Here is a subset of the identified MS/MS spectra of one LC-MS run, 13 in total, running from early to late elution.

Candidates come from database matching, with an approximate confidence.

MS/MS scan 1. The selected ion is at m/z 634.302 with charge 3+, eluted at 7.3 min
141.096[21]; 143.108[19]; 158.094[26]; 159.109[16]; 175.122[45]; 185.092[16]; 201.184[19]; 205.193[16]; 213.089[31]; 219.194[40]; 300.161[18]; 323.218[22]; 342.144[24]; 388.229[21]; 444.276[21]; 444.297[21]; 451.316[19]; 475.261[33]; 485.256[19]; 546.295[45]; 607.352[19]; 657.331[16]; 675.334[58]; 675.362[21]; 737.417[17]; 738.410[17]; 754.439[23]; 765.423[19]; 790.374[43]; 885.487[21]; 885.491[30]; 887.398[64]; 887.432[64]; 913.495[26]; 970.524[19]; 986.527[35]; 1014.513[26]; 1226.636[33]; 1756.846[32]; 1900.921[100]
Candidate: (itraq8)-RYGTMTPDEASAAAR, 0.99
Share of listed intensity explained: 38%
Residues the ladder does not order: R1-M5, A12-R15
Peak annotations:
ion	m/z
y9	887.432
y7	675.334
y6	546.295
y8	790.374
b8	1226.636
y5	475.261
a5	885.491
b5	913.495
y1-NH3	158.094
y4	388.229
b4-NH3	765.423
b2-NH3	607.352
y3-NH3	300.161
y7-H2O	657.331

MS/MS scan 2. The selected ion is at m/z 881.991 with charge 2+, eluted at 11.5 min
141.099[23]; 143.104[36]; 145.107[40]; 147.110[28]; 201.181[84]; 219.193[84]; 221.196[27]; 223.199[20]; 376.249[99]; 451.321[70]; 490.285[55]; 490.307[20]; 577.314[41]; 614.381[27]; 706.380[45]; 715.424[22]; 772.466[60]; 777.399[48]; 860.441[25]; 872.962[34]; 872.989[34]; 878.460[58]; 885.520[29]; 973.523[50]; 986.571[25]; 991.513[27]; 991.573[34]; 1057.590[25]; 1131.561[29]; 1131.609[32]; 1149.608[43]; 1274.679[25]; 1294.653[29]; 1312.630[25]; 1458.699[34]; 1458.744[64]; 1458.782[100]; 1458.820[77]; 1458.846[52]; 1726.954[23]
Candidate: (itraq8)-ANSEATLGTYK(itraq8), 0.99
Share of listed intensity explained: 46%
Residues the ladder does not order: none
Peak annotations:
ion	m/z
b1	376.249
y1	451.321
y4	772.466
b6	878.460
b2	490.285
b7-H2O	973.523
b5	777.399
b4	706.380
b9	1149.608
b3	577.314
p-H2O^2	872.989
b9-H2O	1131.609
y5	885.520
b10-H2O	1294.653
y2	614.381
y6	986.571
b6-H2O	860.441
y3	715.424

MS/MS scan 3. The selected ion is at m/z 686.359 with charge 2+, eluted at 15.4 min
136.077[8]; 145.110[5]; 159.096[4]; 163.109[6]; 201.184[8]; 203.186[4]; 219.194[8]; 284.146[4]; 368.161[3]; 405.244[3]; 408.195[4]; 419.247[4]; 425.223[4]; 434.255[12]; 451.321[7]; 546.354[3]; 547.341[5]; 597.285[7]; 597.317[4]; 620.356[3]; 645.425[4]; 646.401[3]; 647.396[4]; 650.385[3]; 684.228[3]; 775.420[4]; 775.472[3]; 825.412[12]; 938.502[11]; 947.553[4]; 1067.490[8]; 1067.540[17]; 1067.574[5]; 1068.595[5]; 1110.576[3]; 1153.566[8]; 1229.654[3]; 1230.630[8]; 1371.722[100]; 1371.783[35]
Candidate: (itraq8)-ELVETAYSR, 0.98
Share of listed intensity explained: 18%
Protein match: Uncharacterized protein (Ahy_B06g079784, A0A444YG83)
Taxon: Arachis hypogaea
Residues the ladder does not order: E4-A6, S8-R9
Peak annotations:
ion	m/z
y7	825.412
b1	434.255
y8	938.502
Y immonium	136.077
b2	547.341
y3-NH3	408.195
b6	947.553
b7	1110.576
b3	646.401

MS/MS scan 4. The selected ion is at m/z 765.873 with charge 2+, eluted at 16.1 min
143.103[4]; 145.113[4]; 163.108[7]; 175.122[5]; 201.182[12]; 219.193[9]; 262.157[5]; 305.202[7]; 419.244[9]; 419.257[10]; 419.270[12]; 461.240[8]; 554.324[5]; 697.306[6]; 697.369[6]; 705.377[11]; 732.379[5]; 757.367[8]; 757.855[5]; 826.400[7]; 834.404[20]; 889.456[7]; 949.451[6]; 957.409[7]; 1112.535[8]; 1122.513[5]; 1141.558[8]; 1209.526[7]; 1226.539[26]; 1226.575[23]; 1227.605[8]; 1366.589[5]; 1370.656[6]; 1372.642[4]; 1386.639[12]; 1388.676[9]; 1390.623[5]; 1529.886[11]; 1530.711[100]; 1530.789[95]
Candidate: (itraq8)-NYDEMLAQSR, 0.99
Share of listed intensity explained: 18%
Residues the ladder does not order: M5-L6
Peak annotations:
ion	m/z
y7	834.404
y6	705.377
b1	419.257
y4	461.240
b7	1141.558
p-NH3^2	757.367
b4	826.400
y8	949.451
y1	175.122
a2	554.324
y2	262.157

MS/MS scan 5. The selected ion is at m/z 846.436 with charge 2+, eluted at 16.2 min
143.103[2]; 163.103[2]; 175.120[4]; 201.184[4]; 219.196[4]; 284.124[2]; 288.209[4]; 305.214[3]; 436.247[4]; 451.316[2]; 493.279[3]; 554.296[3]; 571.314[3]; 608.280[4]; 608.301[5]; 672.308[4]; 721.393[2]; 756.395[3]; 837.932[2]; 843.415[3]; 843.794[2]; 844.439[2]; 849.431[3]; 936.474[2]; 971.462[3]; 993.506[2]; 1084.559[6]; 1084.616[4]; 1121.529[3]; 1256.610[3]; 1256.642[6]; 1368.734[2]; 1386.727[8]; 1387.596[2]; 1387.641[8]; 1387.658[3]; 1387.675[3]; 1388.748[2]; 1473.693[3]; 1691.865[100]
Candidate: (itraq8)-MGDLQSGQPGEIR, 0.99
Share of listed intensity explained: 72%
Residues the ladder does not order: P9-E11
Peak annotations:
ion	m/z
p	1691.865
b11-NH3	1387.641
y10	1084.559
b3	608.301
b1	436.247
y2	288.209
y1	175.120
y7	756.395
y12	1256.610
y5-NH3	554.296
intact tag	305.214
b5	849.431
y5	571.314
y8	843.415
b2	493.279
b4	721.393
p-NH3^2	837.932
b7	993.506
b6	936.474
int. PGE	284.124

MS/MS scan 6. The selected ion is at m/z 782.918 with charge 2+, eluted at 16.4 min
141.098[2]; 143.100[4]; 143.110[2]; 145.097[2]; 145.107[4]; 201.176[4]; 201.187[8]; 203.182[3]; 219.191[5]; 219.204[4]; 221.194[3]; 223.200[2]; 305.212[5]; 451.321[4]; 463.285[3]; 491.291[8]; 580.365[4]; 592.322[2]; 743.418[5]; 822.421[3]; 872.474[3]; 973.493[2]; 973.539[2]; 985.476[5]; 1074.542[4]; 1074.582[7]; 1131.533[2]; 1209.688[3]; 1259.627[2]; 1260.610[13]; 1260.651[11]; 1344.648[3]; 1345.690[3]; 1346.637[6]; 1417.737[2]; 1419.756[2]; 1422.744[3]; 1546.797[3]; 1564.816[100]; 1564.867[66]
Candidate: (itraq8)-WTTEYEK(itraq8), 0.90
Share of listed intensity explained: 14%
Protein match: Bet v I/Major latex protein domain-containing protein (Ahy_B08g090263, A0A444XZU4)
Taxon: Arachis hypogaea
Residues the ladder does not order: none
Peak annotations:
ion	m/z
b1	491.291
y6	1074.582
b5	985.476
y3	743.418
intact tag	305.212
y2	580.365
y1	451.321
b4	822.421
y4	872.474

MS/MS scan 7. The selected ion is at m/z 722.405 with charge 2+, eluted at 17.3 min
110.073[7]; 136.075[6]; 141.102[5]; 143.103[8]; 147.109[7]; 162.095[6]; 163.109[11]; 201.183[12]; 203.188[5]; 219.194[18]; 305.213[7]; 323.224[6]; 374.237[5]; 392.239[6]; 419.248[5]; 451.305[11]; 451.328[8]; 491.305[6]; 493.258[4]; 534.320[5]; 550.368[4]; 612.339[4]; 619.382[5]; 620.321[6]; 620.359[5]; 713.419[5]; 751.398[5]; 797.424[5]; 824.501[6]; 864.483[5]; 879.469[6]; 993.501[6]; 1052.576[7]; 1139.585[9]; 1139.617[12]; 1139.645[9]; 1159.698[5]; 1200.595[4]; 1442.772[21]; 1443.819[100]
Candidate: (itraq8)-SVEMLEK(itraq8), 0.90
Share of listed intensity explained: 14%
Residues the ladder does not order: E6-K7
Peak annotations:
ion	m/z
intact tag	305.213
y6	1052.576
b2	491.305
y4	824.501
b1	392.239
p-H2O^2	713.419
b3	620.359
b4	751.398
b5	864.483

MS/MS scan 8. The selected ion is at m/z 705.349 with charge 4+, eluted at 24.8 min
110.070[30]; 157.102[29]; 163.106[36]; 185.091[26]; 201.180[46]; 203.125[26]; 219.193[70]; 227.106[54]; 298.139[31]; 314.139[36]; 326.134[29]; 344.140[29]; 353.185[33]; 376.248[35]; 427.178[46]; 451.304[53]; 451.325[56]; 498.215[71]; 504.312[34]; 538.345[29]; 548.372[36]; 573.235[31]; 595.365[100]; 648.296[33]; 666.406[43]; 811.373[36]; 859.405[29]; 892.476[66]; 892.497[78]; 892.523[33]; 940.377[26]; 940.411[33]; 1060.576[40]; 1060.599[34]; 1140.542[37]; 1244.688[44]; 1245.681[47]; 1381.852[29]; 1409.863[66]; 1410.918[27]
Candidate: (ac)-ATETAGAVVESSSAATVPSPAPEAGSK(itraq8), 0.90
Share of listed intensity explained: 38%
Protein match: Eukaryotic translation initiation factor isoform 4E (eIF(iso)4E, A0A445AGS0)
Taxon: Arachis hypogaea
Residues the ladder does not order: A1-E3, T4-V17, P18-S19, P20-A21, P22-E23
Peak annotations:
ion	m/z
y3	595.365
y6	892.497
b5-H2O	498.215
y1	451.325
y10 M+1	1245.681
b4-H2O	427.178
y10	1244.688
y4	666.406
y8	1060.599
int. APE	298.139
y2	538.345
b3-H2O	326.134
b3	344.140

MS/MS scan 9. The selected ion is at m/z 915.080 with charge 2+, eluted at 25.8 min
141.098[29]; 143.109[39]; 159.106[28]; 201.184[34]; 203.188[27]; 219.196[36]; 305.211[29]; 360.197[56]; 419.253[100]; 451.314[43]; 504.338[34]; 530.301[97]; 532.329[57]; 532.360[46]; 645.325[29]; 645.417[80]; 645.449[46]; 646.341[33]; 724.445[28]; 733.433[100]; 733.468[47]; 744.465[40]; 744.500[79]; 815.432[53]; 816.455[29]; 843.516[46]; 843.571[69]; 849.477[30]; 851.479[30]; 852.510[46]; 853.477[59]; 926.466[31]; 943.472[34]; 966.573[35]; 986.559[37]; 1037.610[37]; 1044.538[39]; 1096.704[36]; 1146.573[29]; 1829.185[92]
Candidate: (itraq8)-NILVVGPVPGQK(itraq8), 0.99
Share of listed intensity explained: 25%
Residues the ladder does not order: G6-V8, P9-Q11
Peak annotations:
ion	m/z
b1	419.253
b3	645.417
b4	744.500
b5	843.571
y1	451.314
b8	1096.704
a2	504.338
intact tag	305.211

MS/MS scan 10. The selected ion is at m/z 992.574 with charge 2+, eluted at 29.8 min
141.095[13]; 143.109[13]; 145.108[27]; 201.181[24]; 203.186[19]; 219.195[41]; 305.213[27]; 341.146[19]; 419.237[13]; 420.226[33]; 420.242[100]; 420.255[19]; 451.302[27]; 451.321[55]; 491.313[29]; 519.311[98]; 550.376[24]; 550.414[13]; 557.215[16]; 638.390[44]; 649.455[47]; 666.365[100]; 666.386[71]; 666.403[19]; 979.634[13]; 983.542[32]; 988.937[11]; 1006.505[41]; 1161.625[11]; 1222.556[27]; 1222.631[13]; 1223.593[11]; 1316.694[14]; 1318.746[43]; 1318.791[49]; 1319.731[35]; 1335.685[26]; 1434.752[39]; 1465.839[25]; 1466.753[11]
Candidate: (itraq8)-DVFPNESEIVVK(itraq8), 0.99
Share of listed intensity explained: 56%
Residues the ladder does not order: P4-E6, S7-I9
Peak annotations:
ion	m/z
b1	420.242
b2	519.311
b3	666.386
y1	451.321
y3	649.455
a3	638.390
y9	1318.746
b6	1006.505
b10	1434.752
p-H2O^2	983.542
a2	491.313
intact tag	305.213
b9	1335.685
y10	1465.839
y2	550.376
int. PNE	341.146

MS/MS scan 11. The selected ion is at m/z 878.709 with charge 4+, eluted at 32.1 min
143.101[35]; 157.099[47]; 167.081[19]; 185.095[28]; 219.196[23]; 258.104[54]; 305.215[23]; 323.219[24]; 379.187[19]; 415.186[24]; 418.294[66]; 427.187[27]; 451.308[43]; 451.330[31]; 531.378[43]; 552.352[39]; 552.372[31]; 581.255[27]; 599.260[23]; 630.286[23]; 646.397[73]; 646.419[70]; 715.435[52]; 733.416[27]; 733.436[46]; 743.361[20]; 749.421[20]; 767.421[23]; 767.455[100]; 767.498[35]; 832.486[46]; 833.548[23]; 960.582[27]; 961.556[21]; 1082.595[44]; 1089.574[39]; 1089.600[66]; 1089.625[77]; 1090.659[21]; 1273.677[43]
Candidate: (itraq8)-IIDSVQEPSPSETPSSTQEIDSISQTK(itraq8), 0.90
Share of listed intensity explained: 40%
Protein match: NAD(P)-binding domain-containing protein (Ahy_B03g068152, A0A445A8S7)
Taxon: Arachis hypogaea
Residues the ladder does not order: V5-Q6, P8-S9, P10-I20, D21-I23, S24-Q25, T26-K27
Peak annotations:
ion	m/z
y4	767.455
b3	646.419
b1	418.294
b7	1089.600
b4-H2O	715.435
b4	733.436
y7	1082.595
b9	1273.677
b2	531.378
y2	552.372
b6	960.582
int. PSPSET	599.260

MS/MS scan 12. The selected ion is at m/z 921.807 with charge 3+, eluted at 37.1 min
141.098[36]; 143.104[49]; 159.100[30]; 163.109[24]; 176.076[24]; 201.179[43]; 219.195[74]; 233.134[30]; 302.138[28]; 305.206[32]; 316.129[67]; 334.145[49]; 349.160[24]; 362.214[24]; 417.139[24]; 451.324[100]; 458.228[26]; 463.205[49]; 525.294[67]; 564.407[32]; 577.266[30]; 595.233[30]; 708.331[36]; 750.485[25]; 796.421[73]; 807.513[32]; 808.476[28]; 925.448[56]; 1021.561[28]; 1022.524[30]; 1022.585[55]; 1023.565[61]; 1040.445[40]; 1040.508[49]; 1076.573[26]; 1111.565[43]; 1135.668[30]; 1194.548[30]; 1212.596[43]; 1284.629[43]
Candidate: (itraq8)-GYVGDEDATAQTLDSEGWLK(itraq8), 0.90
Share of listed intensity explained: 39%
Protein match: 4-coumarate--CoA ligase-like (Ahy_A08g041244, A0A445C247)
Taxon: Arachis hypogaea
Residues the ladder does not order: G1-Y2, V3-D5, A8-T9, A10-D14, S15-E16
Peak annotations:
ion	m/z
y1	451.324
b5	796.421
b2	525.294
y6	1023.565
b6	925.448
b7	1040.508
y18-NH3^2	1111.565
b9	1212.596
y4	807.513
y2	564.407
b9-H2O	1194.548
int. QTLD	458.228
y3	750.485

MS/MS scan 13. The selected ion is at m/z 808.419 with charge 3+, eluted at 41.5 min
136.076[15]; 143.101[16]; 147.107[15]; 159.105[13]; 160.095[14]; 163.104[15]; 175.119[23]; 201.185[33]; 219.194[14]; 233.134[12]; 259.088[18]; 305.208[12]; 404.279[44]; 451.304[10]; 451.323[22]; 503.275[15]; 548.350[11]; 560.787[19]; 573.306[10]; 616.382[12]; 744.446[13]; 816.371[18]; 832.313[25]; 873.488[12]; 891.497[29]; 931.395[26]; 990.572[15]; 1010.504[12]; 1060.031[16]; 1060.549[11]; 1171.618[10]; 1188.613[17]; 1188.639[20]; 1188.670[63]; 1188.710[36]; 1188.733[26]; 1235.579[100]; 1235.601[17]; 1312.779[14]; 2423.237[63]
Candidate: (itraq8)-VSGWRDDDPTVFQLTIGGR, 0.99
Share of listed intensity explained: 32%
Residues the ladder does not order: S2-D6, P9-T10, L14-G18
Peak annotations:
ion	m/z
y11	1188.670
b1	404.279
y8	891.497
y1	175.119
b7^2	560.787
b8	1235.601
b6^2	503.275
y9	990.572
y7	744.446
y6	616.382
b5-NH3	873.488
y18^2	1010.504
int. PTVFQ	573.306

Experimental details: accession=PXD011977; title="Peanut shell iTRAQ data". Sample organism: Arachis hypogaea. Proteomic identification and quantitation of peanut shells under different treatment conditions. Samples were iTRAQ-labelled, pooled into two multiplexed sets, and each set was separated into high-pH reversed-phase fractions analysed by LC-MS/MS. Conditions of this sample: run type: fraction series; material: shell; extract: high-pH reversed-phase peptide fraction; itraq channels: mixed treatment conditions. The protease used was trypsin. Note that the instrument was TripleTOF 5600.